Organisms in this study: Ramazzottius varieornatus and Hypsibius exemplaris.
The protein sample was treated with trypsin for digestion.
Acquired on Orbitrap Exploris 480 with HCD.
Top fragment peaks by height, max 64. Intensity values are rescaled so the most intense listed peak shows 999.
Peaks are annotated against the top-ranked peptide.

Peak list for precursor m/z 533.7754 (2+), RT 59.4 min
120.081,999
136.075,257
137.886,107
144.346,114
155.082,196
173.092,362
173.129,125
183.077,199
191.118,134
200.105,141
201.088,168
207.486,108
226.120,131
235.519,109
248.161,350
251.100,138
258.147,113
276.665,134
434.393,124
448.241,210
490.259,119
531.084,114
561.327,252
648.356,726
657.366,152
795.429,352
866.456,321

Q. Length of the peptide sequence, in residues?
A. Its length is 10 residues.

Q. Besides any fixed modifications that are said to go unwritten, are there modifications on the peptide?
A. No, none to report.

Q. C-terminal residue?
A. It is lysine (K).

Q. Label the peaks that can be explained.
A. 120.081 = imm F | 173.092 = a2 | 183.077 = b2-H2O | 201.088 = b2 | 248.161 = y2 | 448.241 = y4 | 561.327 = y5 | 648.356 = y6 | 795.429 = y7 | 866.456 = y8

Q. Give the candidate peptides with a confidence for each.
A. EAAFSLAETK
Certainty: 99%
Other candidates: none close

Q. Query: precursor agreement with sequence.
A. The calculated m/z comes out at 533.7744, for an error of +1.9 ppm.

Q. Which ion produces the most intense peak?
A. The peak at m/z 120.081 is assigned to imm F, which represents the immonium ion of phenylalanine.

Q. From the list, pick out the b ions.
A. b2.

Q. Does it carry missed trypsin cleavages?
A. No.